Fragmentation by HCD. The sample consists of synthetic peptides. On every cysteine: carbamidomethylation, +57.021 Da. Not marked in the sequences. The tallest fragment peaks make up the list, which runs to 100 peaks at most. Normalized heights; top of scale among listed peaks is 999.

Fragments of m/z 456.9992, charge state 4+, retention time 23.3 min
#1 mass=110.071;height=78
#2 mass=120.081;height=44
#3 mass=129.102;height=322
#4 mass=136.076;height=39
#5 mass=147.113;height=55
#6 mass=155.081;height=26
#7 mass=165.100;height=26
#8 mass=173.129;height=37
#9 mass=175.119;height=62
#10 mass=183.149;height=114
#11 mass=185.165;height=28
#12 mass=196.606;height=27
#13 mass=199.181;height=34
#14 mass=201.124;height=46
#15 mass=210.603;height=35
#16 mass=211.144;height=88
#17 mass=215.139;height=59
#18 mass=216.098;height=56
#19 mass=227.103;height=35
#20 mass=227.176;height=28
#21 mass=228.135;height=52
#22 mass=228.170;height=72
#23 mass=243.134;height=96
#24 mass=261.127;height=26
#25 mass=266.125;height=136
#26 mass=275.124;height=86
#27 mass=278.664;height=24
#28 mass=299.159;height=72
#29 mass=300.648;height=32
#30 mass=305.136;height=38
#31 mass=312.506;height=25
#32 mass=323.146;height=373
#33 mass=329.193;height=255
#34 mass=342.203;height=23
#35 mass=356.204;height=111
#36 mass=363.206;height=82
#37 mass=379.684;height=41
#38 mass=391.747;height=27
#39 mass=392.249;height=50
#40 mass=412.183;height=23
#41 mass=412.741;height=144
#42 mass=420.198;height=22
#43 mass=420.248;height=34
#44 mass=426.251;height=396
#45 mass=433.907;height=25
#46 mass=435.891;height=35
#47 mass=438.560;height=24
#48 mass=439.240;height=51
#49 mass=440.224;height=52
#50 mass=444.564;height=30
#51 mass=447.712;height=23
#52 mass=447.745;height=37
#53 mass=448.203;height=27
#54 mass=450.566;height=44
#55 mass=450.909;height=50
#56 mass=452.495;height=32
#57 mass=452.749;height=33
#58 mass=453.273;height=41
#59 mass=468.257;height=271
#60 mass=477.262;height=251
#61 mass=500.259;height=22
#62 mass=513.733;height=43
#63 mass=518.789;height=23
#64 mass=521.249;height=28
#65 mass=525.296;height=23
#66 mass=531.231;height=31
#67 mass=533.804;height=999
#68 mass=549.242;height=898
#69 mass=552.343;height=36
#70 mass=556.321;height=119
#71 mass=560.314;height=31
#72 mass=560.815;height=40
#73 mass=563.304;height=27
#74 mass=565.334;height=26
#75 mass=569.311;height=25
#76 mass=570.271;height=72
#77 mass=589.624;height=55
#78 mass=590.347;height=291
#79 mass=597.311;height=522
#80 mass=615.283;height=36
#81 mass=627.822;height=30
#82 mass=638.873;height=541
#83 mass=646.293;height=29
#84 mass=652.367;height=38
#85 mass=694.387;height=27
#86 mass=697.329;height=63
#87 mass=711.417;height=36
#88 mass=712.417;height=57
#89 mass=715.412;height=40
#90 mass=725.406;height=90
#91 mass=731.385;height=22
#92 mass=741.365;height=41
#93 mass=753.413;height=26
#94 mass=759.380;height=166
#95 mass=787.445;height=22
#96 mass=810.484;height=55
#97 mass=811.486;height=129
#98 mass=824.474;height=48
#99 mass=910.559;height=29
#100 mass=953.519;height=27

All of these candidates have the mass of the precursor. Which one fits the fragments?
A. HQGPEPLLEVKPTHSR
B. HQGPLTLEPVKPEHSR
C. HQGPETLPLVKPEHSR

Option: A; peptide: HQGPEPLLEVKPTHSR. b and y ions matched in the spectrum: 24 for A, 7 for B and 11 for C.

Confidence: 0.99
Labelled peaks:
110.071,imm H
155.081,int GP
175.119,y_1
183.149,int PL-CO
199.181,int LL-CO
210.603,b_4++
211.144,int PL
215.139,int LE-CO
227.103,int PE
227.176,int LL
228.170,int VK
243.134,int LE
266.125,b_2
275.124,b_5++
299.159,y_5++
305.136,b_3-H2O
323.146,b_3
342.203,int LEV
356.204,y_9+++
363.206,y_6++
412.183,int QGPE
412.741,y_7++
420.198,b_4
426.251,y_11+++
452.495,parent-H2O++++
452.749,parent-H2O++++ M+1
453.273,int EPLL
468.257,y_8-H2O++
477.262,y_8++
500.259,y_4
521.249,a_5
525.296,y_9-NH3++
531.231,b_5-H2O
533.804,y_9++
549.242,b_5
552.343,int PLLEV
563.304,y_15+++
590.347,y_10++
597.311,y_5
638.873,y_11++
646.293,b_6
694.387,y_12-H2O++
725.406,y_6
731.385,a_7
741.365,b_7-H2O
759.380,b_7
824.474,y_7
953.519,y_8